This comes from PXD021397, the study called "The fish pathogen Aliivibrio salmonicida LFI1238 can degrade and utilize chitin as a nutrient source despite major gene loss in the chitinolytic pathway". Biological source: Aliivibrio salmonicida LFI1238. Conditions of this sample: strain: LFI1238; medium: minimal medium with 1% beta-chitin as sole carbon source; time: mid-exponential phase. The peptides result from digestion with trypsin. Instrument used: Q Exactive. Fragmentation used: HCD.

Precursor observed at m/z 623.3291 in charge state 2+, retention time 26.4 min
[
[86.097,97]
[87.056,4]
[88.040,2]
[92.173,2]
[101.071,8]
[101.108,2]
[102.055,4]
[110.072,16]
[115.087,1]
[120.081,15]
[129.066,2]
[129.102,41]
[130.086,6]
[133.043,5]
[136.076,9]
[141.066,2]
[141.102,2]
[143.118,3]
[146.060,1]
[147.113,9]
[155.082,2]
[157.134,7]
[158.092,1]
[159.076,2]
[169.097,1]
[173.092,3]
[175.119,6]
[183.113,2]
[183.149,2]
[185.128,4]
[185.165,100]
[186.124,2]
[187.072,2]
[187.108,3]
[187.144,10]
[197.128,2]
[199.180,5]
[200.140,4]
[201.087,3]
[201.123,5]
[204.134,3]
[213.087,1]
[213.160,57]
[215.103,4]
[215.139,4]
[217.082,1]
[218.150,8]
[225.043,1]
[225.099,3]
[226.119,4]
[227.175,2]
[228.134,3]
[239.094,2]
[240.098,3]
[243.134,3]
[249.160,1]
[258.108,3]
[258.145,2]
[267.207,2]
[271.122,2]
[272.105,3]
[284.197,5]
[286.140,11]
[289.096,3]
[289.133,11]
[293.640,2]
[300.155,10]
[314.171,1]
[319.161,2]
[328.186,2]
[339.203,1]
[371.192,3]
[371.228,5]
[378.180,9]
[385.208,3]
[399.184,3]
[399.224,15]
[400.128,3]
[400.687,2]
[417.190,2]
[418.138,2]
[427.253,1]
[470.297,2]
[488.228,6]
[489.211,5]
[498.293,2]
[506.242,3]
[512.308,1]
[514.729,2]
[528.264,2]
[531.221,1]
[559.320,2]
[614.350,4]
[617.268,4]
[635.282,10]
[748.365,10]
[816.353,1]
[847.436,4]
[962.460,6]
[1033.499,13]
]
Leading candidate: VLADVIEQC[Carbamidomethyl]KA
Estimated confidence: almost certain
Alternative assignments: none
Modified residues: carbamidomethylation on C9
Explained intensity: 69%
Bond coverage: 8 of 10
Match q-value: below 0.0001
Protein's organism: Aliivibrio salmonicida
Residues the ladder does not order: V1-L2, K10-A11
Peak annotations: 86.097 is immonium L/I, 88.040 is immonium D, 101.071 is immonium Q, 101.108 is immonium K, 102.055 is immonium E, 133.043 is immonium C(cam), 157.134 is internal LA-CO, 159.076 is internal AD-CO, 185.128 is internal LA, 185.165 is a2, 187.072 is internal AD, 187.108 is internal DV-CO, 200.140 is y2-H2O, 201.123 is y2-NH3, 213.160 is b2, 215.103 is internal DV, 215.139 is internal IE-CO, 218.150 is y2, 240.098 is internal EQ-H2O, 243.134 is internal IE, 258.108 is internal EQ, 284.197 is b3, 286.140 is internal ADV, 289.096 is internal QC[Carbamidomethyl], 289.133 is internal C[Carbamidomethyl]K, 300.155 is internal LAD, 328.186 is internal DVI, 371.192 is internal IEQ, 371.228 is a4, 378.180 is y3, 399.224 is b4, 400.128 is internal EQC[Carbamidomethyl]-H2O, 417.190 is internal QC[Carbamidomethyl]K, 418.138 is internal EQC[Carbamidomethyl], 470.297 is a5, 488.228 is y4-H2O, 489.211 is y4-NH3, 498.293 is b5, 506.242 is y4, 531.221 is internal IEQC[Carbamidomethyl], 617.268 is y5-H2O, 635.282 is y5, 748.365 is y6, 847.436 is y7, 962.460 is y8, 1033.499 is y9